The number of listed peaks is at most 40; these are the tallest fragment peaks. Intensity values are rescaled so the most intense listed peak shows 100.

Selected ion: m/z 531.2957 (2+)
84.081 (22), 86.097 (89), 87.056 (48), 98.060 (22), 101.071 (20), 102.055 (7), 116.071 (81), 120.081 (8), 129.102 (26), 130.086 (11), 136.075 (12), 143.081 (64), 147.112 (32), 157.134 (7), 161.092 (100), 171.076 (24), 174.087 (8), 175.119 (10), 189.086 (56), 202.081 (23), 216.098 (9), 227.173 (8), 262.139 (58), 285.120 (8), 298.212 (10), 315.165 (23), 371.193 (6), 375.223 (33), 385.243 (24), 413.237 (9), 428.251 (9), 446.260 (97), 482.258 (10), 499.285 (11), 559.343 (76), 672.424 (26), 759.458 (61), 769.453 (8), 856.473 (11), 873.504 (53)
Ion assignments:
161.092: a2
446.260: y4
86.097: L/I immonium
559.343: y5
759.458: y7
262.139: y2
189.086: b2
873.504: y8
87.056: N immonium
375.223: y3
147.112: y1
129.102: y1-H2O
672.424: y6
385.243: SLIA internal
171.076: b2-H2O
315.165: NSL internal
202.081: NS internal
84.081: K-NH3 immonium
856.473: y8-NH3
130.086: y1-NH3
298.212: LIA internal
413.237: IAID internal
428.251: y4-H2O
216.098: TN internal
227.173: LI internal
174.087: NS-CO internal
285.120: b3-H2O
Rank 1: STNSLIAIDK
ID confidence: very strong, 99%
Modified residues: none
Formula: C45H80N12O17
Precursor mass error: +0.4 ppm
Backbone bonds with an ion: 8 of 9
Source protein: non-specific serine/threonine protein kinase (CHLRE_06g306800v5, A0A2K3DRH0)
Precursor neutral mass: 1060.577 Da

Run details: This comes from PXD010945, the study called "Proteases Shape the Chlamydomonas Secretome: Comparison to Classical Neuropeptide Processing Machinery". Sample: Chlamydomonas reinhardtii. Sample conditions: material: soluble secretome of mating gametes; extract: SDS-PAGE gel slice, tryptic digest. The protease here was trypsin. Instrument: Orbitrap Fusion.